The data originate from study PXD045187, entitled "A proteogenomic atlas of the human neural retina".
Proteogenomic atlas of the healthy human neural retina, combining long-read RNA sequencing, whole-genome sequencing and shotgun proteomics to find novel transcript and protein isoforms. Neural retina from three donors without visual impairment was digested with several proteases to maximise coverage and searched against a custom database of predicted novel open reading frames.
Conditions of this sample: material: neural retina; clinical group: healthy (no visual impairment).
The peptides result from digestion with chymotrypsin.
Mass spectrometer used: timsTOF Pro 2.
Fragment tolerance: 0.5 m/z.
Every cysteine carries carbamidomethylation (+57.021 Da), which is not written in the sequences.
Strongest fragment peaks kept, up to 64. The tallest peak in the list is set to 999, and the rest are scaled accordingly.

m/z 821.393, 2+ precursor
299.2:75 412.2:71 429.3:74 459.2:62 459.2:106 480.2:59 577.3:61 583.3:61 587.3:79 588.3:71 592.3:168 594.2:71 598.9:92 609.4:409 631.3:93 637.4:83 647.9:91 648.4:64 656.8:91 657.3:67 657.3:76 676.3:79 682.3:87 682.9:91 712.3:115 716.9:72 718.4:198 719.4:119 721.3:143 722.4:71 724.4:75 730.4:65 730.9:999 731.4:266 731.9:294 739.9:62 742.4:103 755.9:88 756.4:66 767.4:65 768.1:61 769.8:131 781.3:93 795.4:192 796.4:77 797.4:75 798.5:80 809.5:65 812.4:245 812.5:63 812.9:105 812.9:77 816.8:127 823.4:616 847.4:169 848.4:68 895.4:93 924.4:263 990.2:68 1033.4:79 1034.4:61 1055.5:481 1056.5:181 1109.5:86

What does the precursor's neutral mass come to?
1640.771 Da, found by subtracting 1.00728 from the m/z and multiplying the difference by 2.

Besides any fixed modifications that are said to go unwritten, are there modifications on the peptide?
The answer is no.

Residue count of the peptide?
Number of residues: 14.

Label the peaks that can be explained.
609.4 y5 | 724.4 y6 +D | 795.4 y7 +A | 924.4 y8 +E | 1055.5 y9 +M | 656.8 y11++ +EK | 721.3 y12++ +E | 459.2 b4 | 587.3 b5 +K | 718.4 b6 +M | 847.4 b7 +E | 1033.4 b9 +AD | 730.9 b13++ | 712.3 y12-H2O++ | 592.3 y5-NH3 or y10++ | 812.4 precursor-H2O++ | 719.4 b6 13C | 796.4 y7 13C | 848.4 b7 13C | 1034.4 b9 13C | 1056.5 y9 13C

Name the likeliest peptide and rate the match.
SIEEKMEADARSIY - 99%

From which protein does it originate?
Polyadenylate-binding protein 2 (PABPN1, Q86U42), residues 162 to 175 (other genes whose proteins hold it: 1).

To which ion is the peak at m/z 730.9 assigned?
The ion observed at m/z 730.9 is b13++. It represents the first 13 residues (SIEEKMEADARSI), charge 2+.